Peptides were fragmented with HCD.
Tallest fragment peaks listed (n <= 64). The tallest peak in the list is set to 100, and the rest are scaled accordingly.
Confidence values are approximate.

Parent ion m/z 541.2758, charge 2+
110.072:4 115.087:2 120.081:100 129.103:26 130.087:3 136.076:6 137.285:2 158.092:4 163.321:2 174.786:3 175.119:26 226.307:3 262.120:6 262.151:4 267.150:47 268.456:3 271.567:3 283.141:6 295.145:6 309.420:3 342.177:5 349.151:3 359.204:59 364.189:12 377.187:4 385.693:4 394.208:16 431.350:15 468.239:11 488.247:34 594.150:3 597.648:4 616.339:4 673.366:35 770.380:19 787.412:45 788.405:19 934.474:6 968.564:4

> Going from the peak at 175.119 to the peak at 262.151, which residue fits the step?
The difference is 87.032, which corresponds to serine (S), residue mass 87.032.

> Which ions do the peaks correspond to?
120.081: immonium F, 158.092: y1-NH3, 175.119: y1, 262.120: int(FN), 262.151: y2, 267.150: a2, 295.145: b2, 342.177: y3-NH3, 359.204: y3, 385.693: y7-NH3++, 394.208: y7++, 488.247: y4, 616.339: y5, 673.366: y6, 770.380: y7-NH3, 787.412: y7, 934.474: y8

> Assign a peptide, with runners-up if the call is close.
FFNGKEPSR
Conf.: confident, 99%